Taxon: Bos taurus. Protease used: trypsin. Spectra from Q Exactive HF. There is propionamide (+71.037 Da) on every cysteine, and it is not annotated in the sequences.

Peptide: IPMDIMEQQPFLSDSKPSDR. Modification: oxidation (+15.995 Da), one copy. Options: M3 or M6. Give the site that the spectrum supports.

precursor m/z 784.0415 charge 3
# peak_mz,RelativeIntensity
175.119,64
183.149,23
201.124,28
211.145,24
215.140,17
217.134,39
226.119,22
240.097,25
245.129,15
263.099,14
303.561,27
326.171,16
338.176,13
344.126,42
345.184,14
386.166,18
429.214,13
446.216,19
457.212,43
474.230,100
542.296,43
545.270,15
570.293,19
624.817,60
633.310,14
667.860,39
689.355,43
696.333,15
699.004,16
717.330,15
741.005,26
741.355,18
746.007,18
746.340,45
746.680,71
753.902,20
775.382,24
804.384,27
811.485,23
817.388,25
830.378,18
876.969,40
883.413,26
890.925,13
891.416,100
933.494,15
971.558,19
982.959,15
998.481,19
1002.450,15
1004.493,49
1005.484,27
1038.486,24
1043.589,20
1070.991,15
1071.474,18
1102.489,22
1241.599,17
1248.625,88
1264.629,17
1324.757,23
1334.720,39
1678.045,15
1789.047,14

b5+ at 570.293 and y15++ at 890.925: consistent with M6, not with M3. Site: M6. Peptide: IPMDIM(ox)EQQPFLSDSKPSDR.

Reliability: 0.99
Annotated peaks:
m/z 175.119: y1+
m/z 183.149: a2+
m/z 201.124: int(LS)
m/z 211.145: b2+
m/z 217.134: int(PF-CO)
m/z 226.119: int(QP)
m/z 245.129: int(PF)
m/z 344.126: int(PMD)
m/z 345.184: y6++
m/z 386.166: int(EQQ)
m/z 429.214: a4+
m/z 446.216: y8++
m/z 457.212: b4+
m/z 474.230: y4+
m/z 542.296: a5+
m/z 570.293: b5+
m/z 624.817: y11++
m/z 689.355: y6+
m/z 717.330: b6+
m/z 746.340: y19+++
m/z 746.680: y19+++ isotope
m/z 804.384: y7+
m/z 817.388: y14++
m/z 890.925: y15++
m/z 891.416: y8+
m/z 1004.493: y9+
m/z 1038.486: b9-CH4SO+
m/z 1102.489: b9+
m/z 1248.625: y11+